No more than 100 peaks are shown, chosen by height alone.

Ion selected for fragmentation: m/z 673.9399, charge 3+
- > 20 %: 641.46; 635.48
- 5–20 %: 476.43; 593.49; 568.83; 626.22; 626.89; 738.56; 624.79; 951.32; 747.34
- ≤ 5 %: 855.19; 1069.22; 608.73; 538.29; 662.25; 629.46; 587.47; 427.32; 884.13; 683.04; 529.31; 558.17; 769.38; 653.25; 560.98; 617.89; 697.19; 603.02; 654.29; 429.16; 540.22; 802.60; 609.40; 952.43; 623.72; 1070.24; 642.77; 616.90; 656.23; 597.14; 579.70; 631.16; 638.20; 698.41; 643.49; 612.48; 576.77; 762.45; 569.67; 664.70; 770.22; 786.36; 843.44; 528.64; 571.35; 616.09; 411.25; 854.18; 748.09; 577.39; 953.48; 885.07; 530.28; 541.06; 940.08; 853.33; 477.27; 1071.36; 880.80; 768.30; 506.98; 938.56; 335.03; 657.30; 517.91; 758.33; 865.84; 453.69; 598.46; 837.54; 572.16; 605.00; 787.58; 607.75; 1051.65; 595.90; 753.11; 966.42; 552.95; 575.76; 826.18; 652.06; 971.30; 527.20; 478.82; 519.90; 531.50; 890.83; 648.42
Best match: SGS(ph)SQELDGKPSAS(ph)PQER
Reliability: 35%
Other possibilities: S(ph)GSSQELDGKPSAS(ph)PQER 25%; SGSS(ph)QELDGKPSAS(ph)PQER 10%; SGS(ph)SQELDGKPS(ph)ASPQER 10%; other 20%
Same sequence; the site is what is uncertain.
Species: Mus musculus | Measured neutral mass: 2018.798 Da
Peaks accounted for for the leading candidate:
y4	529.31
y8	951.32
y8++	476.43
y9++	540.22
y10++	568.83
y12++	683.04
y13++	747.34
b7	769.38
b8	884.13
b10	1069.22
y8-H3PO4++	427.32
y16-H3PO4+++	593.49
b5-H3PO4	429.16
b6-H3PO4	558.17
b14-H3PO4++	697.19
y11++ or y16+++	626.22
precursor-H3PO4+++	641.46
y4 13C	530.28
b7 13C	770.22
b8 13C	885.07
y8 13C	952.43
b10 13C	1070.24

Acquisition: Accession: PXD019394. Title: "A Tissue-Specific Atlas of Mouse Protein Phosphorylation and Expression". The analysed material came from Mus musculus. The proteins were cleaved with trypsin. Fragment spectra were generated by CID and measured on LTQ Orbitrap. Low-resolution MS/MS; allow 0.5 m/z on fragment masses.